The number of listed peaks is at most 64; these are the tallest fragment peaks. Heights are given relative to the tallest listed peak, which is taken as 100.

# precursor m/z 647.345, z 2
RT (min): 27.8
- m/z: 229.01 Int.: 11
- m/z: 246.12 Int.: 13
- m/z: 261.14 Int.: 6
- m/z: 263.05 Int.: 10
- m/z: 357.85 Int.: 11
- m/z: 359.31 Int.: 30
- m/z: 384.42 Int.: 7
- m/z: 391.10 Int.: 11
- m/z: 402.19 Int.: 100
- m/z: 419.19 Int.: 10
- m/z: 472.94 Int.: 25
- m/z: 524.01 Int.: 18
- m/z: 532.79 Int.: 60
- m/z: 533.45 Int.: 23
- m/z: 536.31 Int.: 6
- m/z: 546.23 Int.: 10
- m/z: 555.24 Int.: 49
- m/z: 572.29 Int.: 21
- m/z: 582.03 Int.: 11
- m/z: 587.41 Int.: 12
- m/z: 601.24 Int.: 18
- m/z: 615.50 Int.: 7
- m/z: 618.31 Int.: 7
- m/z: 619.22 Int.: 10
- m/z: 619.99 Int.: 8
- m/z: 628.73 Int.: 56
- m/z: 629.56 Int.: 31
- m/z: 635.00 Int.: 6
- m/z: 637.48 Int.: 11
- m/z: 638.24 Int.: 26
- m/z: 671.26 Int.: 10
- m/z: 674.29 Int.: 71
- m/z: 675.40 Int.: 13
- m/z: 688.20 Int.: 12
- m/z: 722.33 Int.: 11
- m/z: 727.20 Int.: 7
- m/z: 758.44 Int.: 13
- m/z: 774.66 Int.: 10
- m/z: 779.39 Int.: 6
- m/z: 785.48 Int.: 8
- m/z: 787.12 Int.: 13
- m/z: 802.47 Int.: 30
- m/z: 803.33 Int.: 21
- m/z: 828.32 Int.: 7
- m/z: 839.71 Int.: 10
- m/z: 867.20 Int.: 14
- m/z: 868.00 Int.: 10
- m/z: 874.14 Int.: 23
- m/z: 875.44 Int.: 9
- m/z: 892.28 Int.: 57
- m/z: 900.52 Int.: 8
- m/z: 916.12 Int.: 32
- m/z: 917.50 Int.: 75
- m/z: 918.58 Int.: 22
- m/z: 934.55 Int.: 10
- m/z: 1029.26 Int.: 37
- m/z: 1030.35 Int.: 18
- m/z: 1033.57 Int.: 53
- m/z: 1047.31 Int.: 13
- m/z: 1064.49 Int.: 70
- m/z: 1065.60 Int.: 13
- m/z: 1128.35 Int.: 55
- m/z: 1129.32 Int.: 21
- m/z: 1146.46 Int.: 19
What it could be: {"EVFDQSDIIVK via the M+1 peak": "high, 90%", "IM[Oxidation]FQSVGIPTGK": "very low, 5%"}
Theoretical neutral mass: 1291.6660 Da; Precursor neutral mass: 1292.675 Da (M+1 peak); Residues whose order the peaks leave open: E1-V2, D7-I8
Assignments, taking the likeliest candidate: 246.12 (y2) | 359.31 (y3) | 587.41 (y5) | 674.29 (y6) | 802.47 (y7) | 402.19 (y7^2) | 917.50 (y8) | 1064.49 (y9) | 532.79 (y9^2) | 229.01 (b2) | 619.22 (b5) | 934.55 (b8) | 1146.46 (b10) | 785.48 (y7-17) | 900.52 (y8-17) | 601.24 (b5-18) | 688.20 (b6-18) | 675.40 (y6+i) | 918.58 (y8+i) | 1065.60 (y9+i)

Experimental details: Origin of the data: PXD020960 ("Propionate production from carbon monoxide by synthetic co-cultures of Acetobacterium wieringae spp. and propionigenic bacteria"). Organisms in this study: Acetobacterium wieringae and Anaerotignum neopropionicum DSM 3847. Sample conditions: strain: Acetobacterium wieringae strain JM + Anaerotignum neopropionicum DSM 3847; material: cell pellet; treatment: carbon monoxide with 20 mM acetate; medium: basal medium with 1 mM formate, 0.1 g/L yeast extract, 20 mM acetate, CO/N2/CO2 (50:30:20) headspace; time: day 4; extract: SDS lysate, in-gel trypsin digest; fraction: gel slice 2. Protein digestion was performed with trypsin. Measured on LTQ Orbitrap (CID). Fragments were measured at unit resolution, so match them within 0.5 m/z.